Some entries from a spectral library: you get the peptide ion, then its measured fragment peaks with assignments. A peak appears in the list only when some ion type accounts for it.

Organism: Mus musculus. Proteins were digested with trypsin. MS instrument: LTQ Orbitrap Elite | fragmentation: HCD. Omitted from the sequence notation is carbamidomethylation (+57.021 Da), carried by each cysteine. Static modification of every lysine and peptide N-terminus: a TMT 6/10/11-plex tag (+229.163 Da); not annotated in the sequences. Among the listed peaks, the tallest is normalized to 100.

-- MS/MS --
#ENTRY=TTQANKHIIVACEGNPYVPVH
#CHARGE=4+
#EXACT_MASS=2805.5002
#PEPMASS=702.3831
peak_mz,Abundance,Ion
102.055,4.3,imm(E)
110.071,65.1,imm(H)
133.043,9.3,imm(C(cam))
136.076,17.8,imm(Y)
156.077,100.0,y1
169.134,12.1,VP-CO internal
197.129,6.8,VP internal
230.171,59.3,cleaved tag
233.129,18.0,PY-CO internal
255.146,12.8,y2
261.124,14.3,PY internal
290.080,3.3,CE internal
331.220,3.7,b1
352.199,52.5,y3
356.195,3.3,y6²⁺
360.193,5.5,PYV internal
413.913,40.8,b7³⁺
432.270,3.8,b2
451.267,9.1,y4
451.608,17.3,b8³⁺
489.303,10.5,b9³⁺
489.637,10.6,b9³⁺ 13C
522.327,6.2,b10³⁺
522.658,7.3,b10³⁺ 13C
546.005,3.7,b11³⁺
551.836,58.3,b6²⁺
560.324,5.9,b3
614.334,3.5,y5
620.365,43.0,b7²⁺
631.366,5.8,b4
676.909,19.8,b8²⁺
711.378,8.8,y6
733.450,14.9,b9²⁺
745.413,3.9,b5
782.984,8.5,b10²⁺
818.509,6.7,b11²⁺
1048.579,4.3,b15²⁺
Match probability: 99%

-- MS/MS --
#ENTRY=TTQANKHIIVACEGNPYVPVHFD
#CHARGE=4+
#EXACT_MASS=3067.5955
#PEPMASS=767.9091
peak_mz,Abundance,Ion
110.071,100.0,imm(H)
120.081,12.1,imm(F)
133.043,7.4,imm(C(cam))
136.076,5.0,imm(Y)
169.134,5.8,VP-CO internal
197.129,3.7,VP internal
230.171,19.2,cleaved tag
232.076,4.0,AC internal
233.129,27.9,PY-CO internal
237.135,7.0,VH internal
257.141,11.5,HF-CO internal
261.124,23.4,PY internal
281.114,7.2,y2
285.136,19.0,HF internal
290.081,5.1,CE internal
331.219,4.4,b1
334.188,26.4,PVH internal
347.103,6.2,CEG internal
360.192,9.9,PYV internal
413.913,55.4,b7³⁺
418.174,57.6,y3
432.266,5.3,b2
433.259,4.7,VPVH internal
451.608,25.1,b8³⁺
457.246,4.3,PYVP internal
481.257,6.8,PVHF internal
489.302,19.9,b9³⁺
517.245,3.8,y4
522.326,9.7,b10³⁺
546.004,4.6,b11³⁺
551.836,62.3,b6²⁺
560.326,7.7,b3
614.294,46.3,y5
620.366,83.8,b7²⁺
631.362,6.9,b4
676.908,35.8,b8²⁺
693.370,5.1,PYVPVH internal
713.364,8.3,y6
733.451,27.0,b9²⁺
745.404,4.0,b5
782.986,14.0,b10²⁺
818.503,10.1,b11²⁺
973.480,6.8,y8
Match probability: 99%

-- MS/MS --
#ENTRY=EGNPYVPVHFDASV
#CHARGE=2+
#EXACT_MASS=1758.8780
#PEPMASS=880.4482
peak_mz,Abundance,Ion
110.071,100.0,imm(H)
120.081,7.5,imm(F)
136.076,3.2,imm(Y)
159.077,3.4,AS internal
169.134,7.3,VP-CO internal
197.128,3.7,VP internal
205.118,3.4,y2
209.140,2.6,VH-CO internal
230.171,37.2,cleaved tag
233.129,7.5,PY-CO internal
237.135,4.6,VH internal
257.140,16.4,HF-CO internal
261.124,5.0,PY internal
263.103,9.5,FD internal
285.135,15.2,HF internal
331.219,4.9,a1
334.142,2.7,FDA internal
334.188,13.5,PVH internal
359.213,8.0,b1
400.162,19.9,HFD internal
416.236,10.1,b2
471.198,4.0,HFDA internal
481.259,3.0,PVHF internal
502.283,13.7,a3
530.278,91.6,b3
596.284,7.6,PVHFD internal
627.332,16.1,b4
675.312,5.3,y6
762.400,33.2,a5
773.374,4.1,b5-NH3
790.395,65.7,b5
861.468,24.7,a6
872.434,3.7,b6-NH3
889.463,57.5,b6
986.514,3.5,b7
1057.587,5.2,a8
1085.583,13.1,b8
Match probability: 99%

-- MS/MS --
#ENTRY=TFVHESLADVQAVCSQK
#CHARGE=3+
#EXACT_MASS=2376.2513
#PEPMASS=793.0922
peak_mz,Abundance,Ion
101.071,8.8,imm(Q)
102.055,3.8,imm(E)
110.071,78.8,imm(H)
133.043,12.8,imm(C(cam))
172.108,4.8,QA-CO internal
173.129,4.8,SL-CO internal
199.072,3.3,ES-H2O internal
200.103,6.6,QA internal
201.123,6.4,SL internal
217.082,3.7,ES internal
228.135,5.9,VQ internal
230.171,54.0,cleaved tag
267.109,7.4,HE internal
299.172,7.1,VQA internal
300.154,4.4,LAD internal
331.219,10.0,b1
336.131,3.9,HES-H2O internal
343.162,3.9,DVQ internal
354.141,4.2,HES internal
357.711,61.2,b4²⁺
376.276,38.9,y1
387.189,3.6,SLAD internal
422.233,66.2,b5²⁺
450.294,5.8,a2
456.743,47.3,b6-H2O²⁺
465.749,95.2,b6²⁺
478.287,35.6,b2
487.309,6.6,y2-NH3
504.335,21.6,y2
513.286,19.7,b7-H2O²⁺
522.291,14.6,b7²⁺
549.362,16.1,a3
557.810,14.1,b8²⁺
577.356,100.0,b3
591.368,41.0,y3
606.318,7.6,b9-H2O²⁺
615.323,86.1,b9²⁺
664.861,6.8,b10²⁺
686.421,6.9,a4
714.416,24.7,b4
734.373,4.6,y4-NH3
751.399,52.5,y4
815.459,3.4,a5
843.457,12.7,b5
850.468,23.5,y5
921.505,20.1,y6
930.493,8.2,b6
1032.543,4.4,y7-NH3
1043.575,3.4,b7
1049.563,8.0,y7
1229.642,12.0,b9
Match probability: 99%

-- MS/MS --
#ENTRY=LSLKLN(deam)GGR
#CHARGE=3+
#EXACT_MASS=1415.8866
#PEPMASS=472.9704
peak_mz,Abundance,Ion
112.087,15.2,imm(R-NH3)
158.093,19.9,y1-NH3
175.119,41.6,y1
201.124,5.3,SL internal
215.115,7.2,y2-NH3
230.171,90.7,cleaved tag
272.136,7.5,y3-NH3
289.162,100.0,y3
315.260,9.3,a1
343.255,11.0,b1
386.179,4.7,y4-H2O
387.163,11.5,y4-NH3
404.190,32.4,y4
430.287,14.7,b2
450.819,15.1,b4²⁺
507.361,4.5,b5²⁺
515.379,3.5,a3
517.273,8.3,y5
537.828,8.5,y8²⁺
543.374,6.6,b3
558.384,4.2,SLK internal
564.876,11.0,b6²⁺
671.465,4.3,SLKL internal
Match probability: 99%